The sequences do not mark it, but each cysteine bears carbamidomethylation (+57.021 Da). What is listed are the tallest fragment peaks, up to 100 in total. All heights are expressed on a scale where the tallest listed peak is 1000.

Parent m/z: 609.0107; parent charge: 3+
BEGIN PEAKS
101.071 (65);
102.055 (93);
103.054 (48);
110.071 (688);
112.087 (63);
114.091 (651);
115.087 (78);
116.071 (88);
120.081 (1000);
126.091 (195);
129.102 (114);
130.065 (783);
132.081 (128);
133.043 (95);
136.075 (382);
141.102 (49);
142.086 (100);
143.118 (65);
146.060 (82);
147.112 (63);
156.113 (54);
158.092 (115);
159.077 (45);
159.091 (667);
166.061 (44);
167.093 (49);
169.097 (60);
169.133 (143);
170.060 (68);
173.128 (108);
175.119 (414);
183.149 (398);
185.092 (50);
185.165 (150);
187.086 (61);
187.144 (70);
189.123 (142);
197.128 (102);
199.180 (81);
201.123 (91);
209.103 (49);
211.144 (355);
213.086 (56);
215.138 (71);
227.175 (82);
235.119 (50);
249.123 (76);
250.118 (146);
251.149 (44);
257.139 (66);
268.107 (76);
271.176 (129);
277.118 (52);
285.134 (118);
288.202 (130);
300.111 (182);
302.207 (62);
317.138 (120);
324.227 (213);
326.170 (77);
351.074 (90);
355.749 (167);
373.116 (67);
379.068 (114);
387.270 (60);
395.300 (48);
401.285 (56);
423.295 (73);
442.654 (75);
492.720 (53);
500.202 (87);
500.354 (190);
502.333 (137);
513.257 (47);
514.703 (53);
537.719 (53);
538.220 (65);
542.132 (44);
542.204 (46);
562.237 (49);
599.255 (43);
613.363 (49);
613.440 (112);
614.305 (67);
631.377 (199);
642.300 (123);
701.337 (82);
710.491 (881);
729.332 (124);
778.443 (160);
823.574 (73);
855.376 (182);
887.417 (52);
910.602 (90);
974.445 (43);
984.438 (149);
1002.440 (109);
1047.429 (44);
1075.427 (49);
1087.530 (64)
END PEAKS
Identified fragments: 175.119 is y1+, 288.202 is y2+, 387.270 is y3+, 500.354 is y4+, 613.440 is y5+, 710.491 is y6+, 355.749 is y6++, 823.574 is y7+, 910.602 is y8+, 317.138 is b2+, 513.257 is b4+, 642.300 is b5+, 729.332 is b6+, 1002.440 is b8+, 158.092 is y1-NH3+, 271.176 is y2-NH3+, 300.111 is b2-NH3+, 984.438 is b8-H2O+, 492.720 is b8-H2O++, 133.043 is a1+, 614.305 is a5+, 701.337 is a6+, 974.445 is a8+, 324.227 is internal LPL, 326.170 is internal PVE, 423.295 is internal PLLV, 102.055 is imm. E, 112.087 is imm. R-NH3, 159.091 is imm. W
Rank 1: CRPVESWSLPLLVIR
Conf.: 99%
Theoretical neutral mass: 1824.0080 Da
Precursor error: +1.2 ppm
Intensity explained: 33%
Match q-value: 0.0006
Taxon: Brugia malayi
Observed mass: 1824.010 Da
Order not shown by the fragments: C1-R2, P3-V4
Probably co-isolated: NYFHPDCLFETLIR/3 at m/z 608.96, with 401.285 is y3+, 502.333 is y4+, 562.237 is b4+, 631.377 is y5+, 778.443 is y6+, 1047.429 is b8+

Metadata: The sample originates from Brugia malayi. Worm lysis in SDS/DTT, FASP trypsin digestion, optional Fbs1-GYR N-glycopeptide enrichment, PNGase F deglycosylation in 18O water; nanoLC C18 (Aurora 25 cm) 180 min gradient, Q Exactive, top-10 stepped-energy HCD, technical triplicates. Conditions of this sample: material: microfilariae; time: microfilariae; treatment: PNGase F deglycosylation in 18O water; extract: total tryptic peptides (no enrichment). The sample was digested using trypsin. For these measurements the instrument was Q Exactive and fragmentation was done by HCD.